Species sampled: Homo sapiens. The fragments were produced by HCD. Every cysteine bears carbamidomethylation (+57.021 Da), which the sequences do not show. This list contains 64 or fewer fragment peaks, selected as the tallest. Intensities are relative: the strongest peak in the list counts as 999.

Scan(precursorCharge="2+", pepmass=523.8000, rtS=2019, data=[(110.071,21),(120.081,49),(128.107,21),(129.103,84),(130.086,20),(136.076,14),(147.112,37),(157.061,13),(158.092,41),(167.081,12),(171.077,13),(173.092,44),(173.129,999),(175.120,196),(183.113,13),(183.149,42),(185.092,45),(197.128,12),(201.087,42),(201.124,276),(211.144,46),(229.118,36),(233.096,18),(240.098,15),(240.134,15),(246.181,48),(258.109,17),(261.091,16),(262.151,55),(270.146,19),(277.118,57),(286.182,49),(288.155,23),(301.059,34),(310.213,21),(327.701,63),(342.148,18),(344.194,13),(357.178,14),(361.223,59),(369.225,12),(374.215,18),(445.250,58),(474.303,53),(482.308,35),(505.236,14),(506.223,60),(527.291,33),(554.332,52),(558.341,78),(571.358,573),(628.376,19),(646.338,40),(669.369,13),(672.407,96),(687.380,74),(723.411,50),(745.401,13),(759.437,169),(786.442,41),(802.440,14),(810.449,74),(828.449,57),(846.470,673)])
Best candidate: SLSSTPLVSR
Assignment confidence: 90%
PTMs: none; Calculated monoisotopic mass: 1045.5768 Da; Precursor error: +8.3 ppm; Share of listed intensity explained: 72%; Cleavages seen: 8 of 9; Protein match: Transmembrane and coiled-coil domain-containing protein 3 (TMCO3, Q6UWJ1); Measured neutral mass: 1045.585 Da
Labelled peaks: y1-NH3+ = 158.09, a2+ = 173.13, y1+ = 175.12, b2-H2O+ = 183.11, PL-CO internal = 183.15, b2+ = 201.12, PL internal = 211.14, y2+ = 262.15, b3-H2O+ = 270.15, y5++ = 286.18, b3+ = 288.16, PLV internal = 310.21, y6-H2O++ = 327.70, y3-NH3+ = 344.19, b4-H2O+ = 357.18, y3+ = 361.22, y4+ = 474.30, y5-NH3+ = 554.33, y5+ = 571.36, y6+ = 672.41, y7+ = 759.44, y8+ = 846.47